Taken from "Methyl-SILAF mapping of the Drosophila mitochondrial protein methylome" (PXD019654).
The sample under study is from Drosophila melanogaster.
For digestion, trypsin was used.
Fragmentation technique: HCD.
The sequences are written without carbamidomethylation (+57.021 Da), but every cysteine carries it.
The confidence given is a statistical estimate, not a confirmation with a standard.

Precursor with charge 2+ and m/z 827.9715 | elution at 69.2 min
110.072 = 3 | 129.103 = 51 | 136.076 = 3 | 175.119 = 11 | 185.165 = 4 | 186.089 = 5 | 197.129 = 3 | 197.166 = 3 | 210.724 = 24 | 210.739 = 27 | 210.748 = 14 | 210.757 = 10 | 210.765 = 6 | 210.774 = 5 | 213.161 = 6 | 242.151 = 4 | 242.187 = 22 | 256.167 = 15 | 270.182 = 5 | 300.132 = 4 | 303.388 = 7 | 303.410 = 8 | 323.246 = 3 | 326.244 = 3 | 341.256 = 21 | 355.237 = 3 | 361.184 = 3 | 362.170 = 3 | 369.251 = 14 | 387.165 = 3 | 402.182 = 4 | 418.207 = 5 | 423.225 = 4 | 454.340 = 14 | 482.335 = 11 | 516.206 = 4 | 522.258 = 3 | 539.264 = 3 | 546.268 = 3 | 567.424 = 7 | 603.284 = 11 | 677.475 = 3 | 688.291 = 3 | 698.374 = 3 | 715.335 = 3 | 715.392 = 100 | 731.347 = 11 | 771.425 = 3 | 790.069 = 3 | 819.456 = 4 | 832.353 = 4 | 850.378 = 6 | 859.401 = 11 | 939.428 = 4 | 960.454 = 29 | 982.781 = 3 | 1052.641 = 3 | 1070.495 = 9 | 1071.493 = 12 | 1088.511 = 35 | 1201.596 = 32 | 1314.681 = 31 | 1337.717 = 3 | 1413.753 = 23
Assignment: IKVLLQTQQGQGGER - secure, 99%
PTMs: none
Precursor mass error: +7.4 ppm
Cleavages seen: 13 of 14
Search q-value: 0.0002
Species: Drosophila melanogaster
Observed mass: 1653.928 Da
Stretches of unproven order: G13-E14
Fragment annotation: 1088.511 [y10]; 1201.596 [y11]; 1314.681 [y12]; 960.454 [y9]; 1413.753 [y13]; 242.187 [b2]; 341.256 [b3]; 454.340 [b4]; 1071.493 [y10-NH3]; 859.401 [y8]; 175.119 [y1]; 731.347 [y7]; 603.284 [y6]; 1070.495 [y10-H2O]; 567.424 [b5]; 213.161 [VL internal]; 186.089 [QG internal]; 418.207 [y4]; 242.151 [LQ internal]; 185.165 [VL-CO internal]; 300.132 [GQGG internal]; 819.456 [precursor-NH3²⁺]; 1052.641 [b9]; 546.268 [y5]; 361.184 [y3]; 323.246 [b3-H2O]; 326.244 [VLL internal]; 698.374 [y13-H2O²⁺]; 771.425 [y14²⁺]; 677.475 [b6-H2O]; 355.237 [LLQ internal]